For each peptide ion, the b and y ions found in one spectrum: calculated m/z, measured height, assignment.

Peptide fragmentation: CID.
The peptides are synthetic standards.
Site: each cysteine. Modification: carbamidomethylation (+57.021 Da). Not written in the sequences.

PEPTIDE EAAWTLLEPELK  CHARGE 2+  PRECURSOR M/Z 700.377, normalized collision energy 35
201.087  0.7 <b2>
260.197  6.7 <y2>
272.124  4.7 <b3>
389.239  0.7 <y3>
421.255  0.1 <y7 2+>
458.203  9.9 <b4>
471.779  0.2 <y8 2+>
486.292  100.0 <y4>
559.251  6.7 <b5>
564.819  7.5 <y9 2+>
600.337  3.1 <y10 2+>
615.335  68.0 <y5>
672.335  24.1 <b6>
728.419  68.5 <y6>
785.419  20.9 <b7>
841.503  42.8 <y7>
914.462  36.5 <b8>
942.551  68.5 <y8>
1011.515  0.8 <b9>
1128.630  14.7 <y9>
1140.557  2.2 <b10>
1199.667  6.1 <y10>
1253.641  5.5 <b11>
1270.704  0.1 <y11>

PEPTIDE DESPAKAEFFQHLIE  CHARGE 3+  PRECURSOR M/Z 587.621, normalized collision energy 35
245.077  27.8 <b2>
256.147  1.0 <y4 2+>
261.145  6.7 <y2>
314.650  2.6 <b6 2+>
320.177  0.4 <y5 2+>
332.109  12.7 <b3>
350.169  0.6 <b7 2+>
374.229  1.0 <y3>
393.711  3.9 <y6 2+>
414.690  3.1 <b8 2+>
429.162  0.6 <b4>
467.245  5.2 <y7 2+>
488.225  4.2 <b9 2+>
500.199  9.8 <b5>
511.287  5.6 <y4>
531.766  2.0 <y8 2+>
561.759  4.6 <b10 2+>
567.285  2.3 <y9 2+>
625.788  2.7 <b11 2+>
628.294  3.4 <b6>
631.332  1.1 <y10 2+>
639.346  8.9 <y5>
666.851  3.5 <y11 2+>
694.318  8.0 <b12 2+>
699.331  1.8 <b7>
715.377  54.6 <y12 2+>
750.859  84.2 <b13 2+>
758.893  100.0 <y13 2+>
786.414  10.7 <y6>
823.415  0.6 <y14 2+>
828.373  7.1 <b8>
933.483  4.7 <y7>
975.442  3.3 <b9>
1062.526  0.3 <y8>
1122.510  0.5 <b10>
1133.563  0.2 <y9>
1250.569  0.2 <b11>
1261.658  0.1 <y10>
1387.628  0.1 <b12>

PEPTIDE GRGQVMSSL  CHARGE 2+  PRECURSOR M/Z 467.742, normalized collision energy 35
132.102  0.9 <y1>
200.109  0.9 <b4 2+>
214.130  2.3 <b2>
219.134  44.6 <y2>
271.151  3.9 <b3>
306.166  41.0 <y3>
315.163  1.7 <b6 2+>
358.679  4.8 <b7 2+>
399.210  10.8 <b4>
402.195  91.9 <b8 2+>
437.206  42.2 <y4>
439.232  8.3 <y8 2+>
498.278  53.0 <b5>
536.275  7.9 <y5>
629.319  100.0 <b6>
664.333  1.4 <y6>
716.351  64.2 <b7>
721.355  3.6 <y7>
803.383  33.6 <b8>

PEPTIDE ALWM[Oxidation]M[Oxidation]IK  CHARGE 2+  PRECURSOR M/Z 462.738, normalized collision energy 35
147.113  3.1 <y1>
185.128  17.4 <b2>
260.197  1.8 <y2>
277.637  0.1 <y4 2+>
370.677  100.0 <y5 2+>
407.232  5.5 <y3>
427.219  14.9 <y6 2+>
518.243  3.2 <b4>
554.268  16.7 <y4>
665.279  1.8 <b5>
740.347  96.4 <y5>
778.363  11.7 <b6>
853.431  0.4 <y6>

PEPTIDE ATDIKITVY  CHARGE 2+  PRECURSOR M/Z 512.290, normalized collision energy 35
173.092  7.6 <b2>
182.081  40.6 <y1>
265.153  0.1 <b5 2+>
281.150  9.7 <y2>
288.119  4.7 <b3>
312.192  0.2 <y5 2+>
368.734  0.1 <y6 2+>
372.219  0.2 <b7 2+>
382.197  2.5 <y3>
401.203  10.4 <b4>
421.753  5.6 <b8 2+>
426.247  0.8 <y7 2+>
476.771  3.5 <y8 2+>
495.281  4.1 <y4>
529.298  1.8 <b5>
623.376  15.6 <y5>
642.382  5.0 <b6>
736.460  7.7 <y6>
743.430  14.6 <b7>
842.498  100.0 <b8>
851.487  34.3 <y7>
952.535  0.3 <y8>

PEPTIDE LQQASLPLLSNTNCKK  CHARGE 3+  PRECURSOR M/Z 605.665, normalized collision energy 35
218.123  0.1 <y3 2+>
242.150  7.4 <b2>
275.144  0.1 <y4 2+>
275.208  0.1 <y2>
325.668  0.1 <y5 2+>
370.208  2.0 <b3>
426.206  0.3 <y7 2+>
435.238  0.1 <y3>
441.246  1.4 <b4>
482.748  0.4 <y8 2+>
528.278  0.6 <b5>
539.290  0.4 <y9 2+>
549.281  0.6 <y4>
587.816  5.5 <y10 2+>
641.362  0.3 <b6>
644.358  2.4 <y11 2+>
650.329  0.3 <y5>
687.874  11.4 <y12 2+>
723.393  24.0 <y13 2+>
738.414  0.6 <b7>
764.372  0.8 <y6>
787.422  100.0 <y14 2+>
834.941  1.2 <b15 2+>
851.404  2.7 <y7>
851.451  2.7 <y15 2+>
851.499  2.7 <b8>
964.488  0.3 <y8>
964.583  0.3 <b9>
1051.615  0.1 <b10>
1077.572  0.1 <y9>
1174.625  0.8 <y10>
1287.709  0.1 <y11>
1374.741  0.1 <y12>
1445.778  0.1 <y13>

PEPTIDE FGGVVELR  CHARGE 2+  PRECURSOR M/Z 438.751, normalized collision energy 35
205.097  17.7 <b2>
258.661  0.5 <y4 2+>
262.119  17.4 <b3>
288.203  15.1 <y2>
361.187  52.5 <b4>
365.216  0.3 <y7 2+>
417.246  30.1 <y3>
460.255  12.1 <b5>
516.314  100.0 <y4>
589.298  4.5 <b6>
615.382  9.0 <y5>
672.404  40.1 <y6>
702.382  2.3 <b7>
729.425  18.2 <y7>

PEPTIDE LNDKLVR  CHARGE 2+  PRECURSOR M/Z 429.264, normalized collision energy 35
175.119  24.7 <y1>
228.134  20.8 <b2>
236.132  0.9 <b4 2+>
258.187  5.9 <y4 2+>
274.187  25.2 <y2>
292.674  0.7 <b5 2+>
315.700  11.4 <y5 2+>
342.208  5.1 <b6 2+>
343.161  23.1 <b3>
372.722  100.0 <y6 2+>
387.271  50.3 <y3>
471.256  5.9 <b4>
515.366  44.1 <y4>
584.340  8.4 <b5>
630.393  84.5 <y5>
683.409  18.4 <b6>
744.436  14.5 <y6>

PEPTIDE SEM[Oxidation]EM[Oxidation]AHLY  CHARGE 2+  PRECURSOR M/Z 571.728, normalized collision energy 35
182.081  6.9 <y1>
217.082  15.0 <b2>
252.134  0.4 <y4 2+>
295.165  9.1 <y2>
364.117  6.0 <b3>
390.173  7.2 <y6 2+>
424.649  8.6 <b7 2+>
432.224  27.6 <y3>
463.691  100.0 <y7 2+>
481.191  55.1 <b8 2+>
493.160  8.0 <b4>
503.261  22.8 <y4>
528.212  6.8 <y8 2+>
640.195  12.0 <b5>
650.297  22.7 <y5>
711.232  9.2 <b6>
779.339  34.0 <y6>
848.291  12.6 <b7>
926.375  53.6 <y7>
961.375  12.2 <b8>